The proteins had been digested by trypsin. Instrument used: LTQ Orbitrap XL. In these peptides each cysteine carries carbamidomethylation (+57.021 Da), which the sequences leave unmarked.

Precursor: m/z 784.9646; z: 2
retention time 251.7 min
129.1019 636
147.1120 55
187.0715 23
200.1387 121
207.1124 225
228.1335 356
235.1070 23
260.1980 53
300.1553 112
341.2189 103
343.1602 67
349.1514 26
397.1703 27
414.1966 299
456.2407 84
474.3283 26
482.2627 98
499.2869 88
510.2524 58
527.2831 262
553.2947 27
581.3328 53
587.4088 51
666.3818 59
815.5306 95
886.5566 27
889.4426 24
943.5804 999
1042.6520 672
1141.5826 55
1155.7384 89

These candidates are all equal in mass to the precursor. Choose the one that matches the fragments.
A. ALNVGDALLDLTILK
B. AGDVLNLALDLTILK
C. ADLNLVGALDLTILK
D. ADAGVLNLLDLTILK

Chosen: C (ADLNLVGALDLTILK).

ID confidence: 99%
Ion assignments: 147.1120 [y1]; 260.1980 [y2]; 474.3283 [y4]; 587.4088 [y5]; 815.5306 [y7]; 886.5566 [y8]; 943.5804 [y9]; 1042.6520 [y10]; 1155.7384 [y11]; 187.0715 [b2]; 300.1553 [b3]; 414.1966 [b4]; 527.2831 [b5]; 129.1019 [y1-H2O]; 397.1703 [b4-NH3]; 510.2524 [b5-NH3]; 499.2869 [a5]; 200.1387 [LN-CO internal]; 228.1335 [LN internal]; 341.2189 [LNL internal]; 343.1602 [DLN internal]